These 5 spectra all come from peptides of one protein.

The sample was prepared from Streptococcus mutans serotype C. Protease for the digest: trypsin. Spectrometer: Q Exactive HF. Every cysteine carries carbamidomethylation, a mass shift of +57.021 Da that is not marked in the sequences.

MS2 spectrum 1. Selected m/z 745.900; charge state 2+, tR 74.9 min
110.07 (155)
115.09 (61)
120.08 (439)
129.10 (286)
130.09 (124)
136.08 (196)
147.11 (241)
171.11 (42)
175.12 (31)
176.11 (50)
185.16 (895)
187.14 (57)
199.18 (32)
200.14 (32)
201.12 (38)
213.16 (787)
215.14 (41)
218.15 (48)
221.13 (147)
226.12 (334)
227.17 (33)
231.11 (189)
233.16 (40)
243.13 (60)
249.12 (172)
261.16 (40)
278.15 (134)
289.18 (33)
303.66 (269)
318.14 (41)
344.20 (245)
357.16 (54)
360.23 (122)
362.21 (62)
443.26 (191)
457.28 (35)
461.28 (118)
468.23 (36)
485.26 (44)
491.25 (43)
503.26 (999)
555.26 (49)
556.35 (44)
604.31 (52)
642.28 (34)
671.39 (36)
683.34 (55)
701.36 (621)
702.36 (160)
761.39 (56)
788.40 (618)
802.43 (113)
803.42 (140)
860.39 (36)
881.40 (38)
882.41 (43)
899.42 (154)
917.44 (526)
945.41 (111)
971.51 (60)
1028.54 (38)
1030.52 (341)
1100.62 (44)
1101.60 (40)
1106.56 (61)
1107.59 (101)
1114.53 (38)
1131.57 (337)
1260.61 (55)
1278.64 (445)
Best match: VIFTLESPTPQMK (99%)
Assigned peaks: F immonium at 120.08; y1-H2O at 129.10; y1-NH3 at 130.09; y1 at 147.11; a2 at 185.16; int TL-CO at 187.14; b2 at 213.16; int TL at 215.14; int FT-CO at 221.13; int PQ at 226.12; int FT-H2O at 231.11; int IF-CO at 233.16; int LE at 243.13; int FT at 249.12; int IF at 261.16; y2 at 278.15; int IFT-H2O at 344.20; int PQM at 357.16; b3 at 360.23; int IFT at 362.21; b4-H2O at 443.26; b4 at 461.28; y4-H2O at 485.26; int FTLE at 491.25; y4 at 503.26; int PTPQM at 555.26; b5-H2O at 556.35; y5 at 604.31; y6 at 701.36; y7 at 788.40; y8-H2O at 899.42; y8 at 917.44; y9 at 1030.52; y10 at 1131.57; y11 at 1278.64

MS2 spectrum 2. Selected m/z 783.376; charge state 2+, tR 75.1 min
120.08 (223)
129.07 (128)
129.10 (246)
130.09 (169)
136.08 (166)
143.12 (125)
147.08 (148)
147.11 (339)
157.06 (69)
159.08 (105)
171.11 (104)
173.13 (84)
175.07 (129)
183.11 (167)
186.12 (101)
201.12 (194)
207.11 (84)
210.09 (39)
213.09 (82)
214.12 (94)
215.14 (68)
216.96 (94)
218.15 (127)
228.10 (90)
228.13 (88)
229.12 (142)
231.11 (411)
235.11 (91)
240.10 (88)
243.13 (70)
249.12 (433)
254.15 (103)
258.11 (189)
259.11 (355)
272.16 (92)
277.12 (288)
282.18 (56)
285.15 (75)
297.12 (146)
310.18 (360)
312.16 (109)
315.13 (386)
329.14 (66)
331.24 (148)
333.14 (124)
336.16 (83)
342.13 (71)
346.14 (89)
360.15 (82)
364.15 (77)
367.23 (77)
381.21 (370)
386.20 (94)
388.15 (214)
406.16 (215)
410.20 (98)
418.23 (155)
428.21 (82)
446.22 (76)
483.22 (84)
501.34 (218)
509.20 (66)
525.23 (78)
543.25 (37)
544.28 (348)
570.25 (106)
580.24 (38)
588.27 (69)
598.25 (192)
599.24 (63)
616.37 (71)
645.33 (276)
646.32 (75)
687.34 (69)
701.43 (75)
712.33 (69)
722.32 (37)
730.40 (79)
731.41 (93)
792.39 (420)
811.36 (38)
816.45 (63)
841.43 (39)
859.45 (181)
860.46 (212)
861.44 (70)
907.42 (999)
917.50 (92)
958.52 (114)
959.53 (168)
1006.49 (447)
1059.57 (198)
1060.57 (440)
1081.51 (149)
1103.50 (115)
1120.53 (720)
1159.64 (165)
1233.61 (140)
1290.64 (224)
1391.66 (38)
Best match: SSTGLNVDFTYAYK (99%)
Assigned peaks: F immonium at 120.08; y1-H2O at 129.10; y1-NH3 at 130.09; Y immonium at 136.08; int GL-CO at 143.12; a2 at 147.08; y1 at 147.11; b2-H2O at 157.06; int TG at 159.08; int GL at 171.11; b2 at 175.07; int NV-CO at 186.12; int YA-CO at 207.11; int NV at 214.12; int LN at 228.13; int FT-H2O at 231.11; int YA at 235.11; int FT at 249.12; int TGL-H2O at 254.15; b3-H2O at 258.11; int TGL at 272.16; int GLN at 285.15; y2 at 310.18; b4-H2O at 315.13; int NVD at 329.14; b4 at 333.14; int TYA at 336.16; int DFT-H2O at 346.14; int DFT at 364.15; y3 at 381.21; int TGLN at 386.20; a5 at 418.23; b5-H2O at 428.21; b5 at 446.22; int FTYA at 483.22; y4 at 544.28; y5 at 645.33; y12-H2O++ at 687.34; y6 at 792.39; y7 at 907.42; y8 at 1006.49; y9-NH3 at 1103.50; y9 at 1120.53; y10 at 1233.61; y11 at 1290.64
Probable second peptide in the scan: EFEVTVENDGIIAK/2 at m/z 782.40, with y2 at 218.15; b2 at 277.12; y3 at 331.24; b3 at 406.16; y5 at 501.34; y6 at 616.37; y8 at 859.45; y9 at 958.52; y10 at 1059.57

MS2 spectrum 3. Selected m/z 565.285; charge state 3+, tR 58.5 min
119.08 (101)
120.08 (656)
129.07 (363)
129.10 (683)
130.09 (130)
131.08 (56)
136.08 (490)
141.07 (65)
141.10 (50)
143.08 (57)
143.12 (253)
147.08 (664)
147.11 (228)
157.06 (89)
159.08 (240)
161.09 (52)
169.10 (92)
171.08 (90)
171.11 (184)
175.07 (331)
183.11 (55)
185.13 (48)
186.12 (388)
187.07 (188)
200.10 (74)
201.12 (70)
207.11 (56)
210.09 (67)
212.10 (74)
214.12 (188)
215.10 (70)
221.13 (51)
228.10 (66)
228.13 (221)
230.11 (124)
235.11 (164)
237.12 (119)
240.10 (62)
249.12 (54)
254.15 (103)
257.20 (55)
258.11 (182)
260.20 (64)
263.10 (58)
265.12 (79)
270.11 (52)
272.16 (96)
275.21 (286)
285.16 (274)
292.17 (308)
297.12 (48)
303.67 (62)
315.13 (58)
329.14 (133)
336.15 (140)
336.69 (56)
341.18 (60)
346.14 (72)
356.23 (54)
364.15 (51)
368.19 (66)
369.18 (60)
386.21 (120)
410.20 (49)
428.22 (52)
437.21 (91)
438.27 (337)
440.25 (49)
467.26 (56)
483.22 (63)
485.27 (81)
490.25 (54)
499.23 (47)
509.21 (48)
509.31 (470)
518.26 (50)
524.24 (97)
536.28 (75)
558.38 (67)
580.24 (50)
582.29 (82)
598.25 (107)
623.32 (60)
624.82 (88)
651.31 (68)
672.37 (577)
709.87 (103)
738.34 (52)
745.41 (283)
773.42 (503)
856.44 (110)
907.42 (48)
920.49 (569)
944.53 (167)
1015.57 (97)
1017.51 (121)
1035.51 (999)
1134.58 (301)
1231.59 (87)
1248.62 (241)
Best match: SSTGLNVDFTYAYKK (99%)
Assigned peaks: F immonium at 120.08; y1-H2O at 129.10; y1-NH3 at 130.09; int TG-CO at 131.08; Y immonium at 136.08; int TG-H2O at 141.07; int GL-CO at 143.12; a2 at 147.08; y1 at 147.11; b2-H2O at 157.06; int TG at 159.08; int GL at 171.11; b2 at 175.07; int NV-CO at 186.12; int YA-CO at 207.11; int NV at 214.12; int VD at 215.10; int FT-CO at 221.13; int LN at 228.13; int YA at 235.11; int TY-CO at 237.12; int FT at 249.12; int TGL-H2O at 254.15; y2-H2O at 257.20; b3-H2O at 258.11; int DF at 263.10; int TY at 265.12; int TGL at 272.16; y2 at 275.21; int GLN at 285.16; int YK at 292.17; b4-H2O at 315.13; int NVD at 329.14; int TYA at 336.15; y5++ at 336.69; int DFT-H2O at 346.14; int DFT at 364.15; y3 at 438.27; int FTYA at 483.22; y4 at 509.31; y8++ at 518.26; y10++ at 624.82; y5 at 672.37; y12++ at 709.87; y6 at 773.42; y7 at 920.49; y8-H2O at 1017.51; y8 at 1035.51; y9 at 1134.58; y10-NH3 at 1231.59; y10 at 1248.62

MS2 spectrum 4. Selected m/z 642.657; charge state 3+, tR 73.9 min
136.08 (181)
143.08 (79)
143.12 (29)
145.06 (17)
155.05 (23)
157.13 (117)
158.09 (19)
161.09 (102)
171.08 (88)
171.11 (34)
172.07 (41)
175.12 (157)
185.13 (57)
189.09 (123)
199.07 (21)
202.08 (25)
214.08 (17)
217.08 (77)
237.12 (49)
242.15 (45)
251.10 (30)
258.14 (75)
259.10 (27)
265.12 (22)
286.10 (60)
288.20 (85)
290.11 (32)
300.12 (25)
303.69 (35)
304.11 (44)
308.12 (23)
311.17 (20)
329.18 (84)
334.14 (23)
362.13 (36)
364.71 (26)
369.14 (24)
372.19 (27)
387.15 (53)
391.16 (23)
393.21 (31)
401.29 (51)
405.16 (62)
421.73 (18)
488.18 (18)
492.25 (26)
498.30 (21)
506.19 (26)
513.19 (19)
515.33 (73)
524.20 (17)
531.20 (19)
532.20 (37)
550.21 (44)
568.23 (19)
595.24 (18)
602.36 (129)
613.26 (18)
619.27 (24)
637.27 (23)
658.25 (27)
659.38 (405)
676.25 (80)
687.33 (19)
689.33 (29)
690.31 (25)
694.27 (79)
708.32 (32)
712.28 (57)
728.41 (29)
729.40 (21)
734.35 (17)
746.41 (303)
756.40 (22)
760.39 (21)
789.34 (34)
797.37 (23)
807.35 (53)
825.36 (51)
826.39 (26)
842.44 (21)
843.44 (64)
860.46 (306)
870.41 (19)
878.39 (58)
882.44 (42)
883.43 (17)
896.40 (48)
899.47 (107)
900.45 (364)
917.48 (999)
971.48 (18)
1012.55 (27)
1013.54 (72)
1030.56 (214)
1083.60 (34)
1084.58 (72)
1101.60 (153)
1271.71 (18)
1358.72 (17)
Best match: STDTYSGIAIGNSGSNLLR (99%)
Assigned peaks: Y immonium at 136.08; int GI-CO at 143.12; int SG at 145.06; int IA-CO at 157.13; y1-NH3 at 158.09; a2 at 161.09; b2-H2O at 171.08; int GI at 171.11; int GN at 172.07; y1 at 175.12; int IA at 185.13; b2 at 189.09; int TD-H2O at 199.07; int NS at 202.08; int TD at 217.08; int TY-CO at 237.12; int GIA at 242.15; int YS at 251.10; int SGI at 258.14; int GNS at 259.10; int TY at 265.12; b3-H2O at 286.10; y2 at 288.20; int YSG-H2O at 290.11; b3 at 304.11; int YSG at 308.12; int SGIA at 329.18; y7-H2O++ at 364.71; int IGNS at 372.19; b4-H2O at 387.15; y3 at 401.29; b4 at 405.16; y8-H2O++ at 421.73; y4-NH3 at 498.30; y4 at 515.33; b5-H2O at 550.21; y5 at 602.36; y6 at 659.38; b7-H2O at 694.27; b7 at 712.28; y7-H2O at 728.41; y7 at 746.41; a8 at 797.37; b8-H2O at 807.35; b8 at 825.36; y8-H2O at 842.44; y8-NH3 at 843.44; y8 at 860.46; b9-H2O at 878.39; b9 at 896.40; y9-H2O at 899.47; y9-NH3 at 900.45; y9 at 917.48; y10-H2O at 1012.55; y10-NH3 at 1013.54; y10 at 1030.56; y11-H2O at 1083.60; y11-NH3 at 1084.58; y11 at 1101.60; y13 at 1271.71

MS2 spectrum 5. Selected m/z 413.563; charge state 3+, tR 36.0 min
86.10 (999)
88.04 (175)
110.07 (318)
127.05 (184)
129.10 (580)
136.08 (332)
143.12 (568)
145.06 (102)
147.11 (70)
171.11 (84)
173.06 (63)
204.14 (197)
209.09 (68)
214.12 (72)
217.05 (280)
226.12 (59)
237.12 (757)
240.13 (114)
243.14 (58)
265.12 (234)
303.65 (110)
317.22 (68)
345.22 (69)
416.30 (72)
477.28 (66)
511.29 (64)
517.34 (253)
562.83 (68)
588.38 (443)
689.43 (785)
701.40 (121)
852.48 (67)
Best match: DGLTYTATLRK (99%)
Assigned peaks: L/I immonium at 86.10; a1 at 88.04; y1-H2O at 129.10; Y immonium at 136.08; int GL-CO at 143.12; a2 at 145.06; y1 at 147.11; int GL at 171.11; b2 at 173.06; int TY-CO at 237.12; int TY at 265.12; y6++ at 345.22; y3 at 416.30; y8++ at 477.28; y4 at 517.34; y5 at 588.38; y6 at 689.43; y7 at 852.48

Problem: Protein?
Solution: Peptide ABC transporter substrate-binding protein (IGS65_006550, A0AAX1K1D8).

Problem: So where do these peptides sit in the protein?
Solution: STDTYSGIAIGNSGSNLLR (56-74), DGLTYTATLRK (94-104), VIFTLESPTPQMK (170-182), SSTGLNVDFTYAYK (535-548), SSTGLNVDFTYAYKK (535-549).

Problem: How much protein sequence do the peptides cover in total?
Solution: Coverage: 58 of 549 residues, 11%.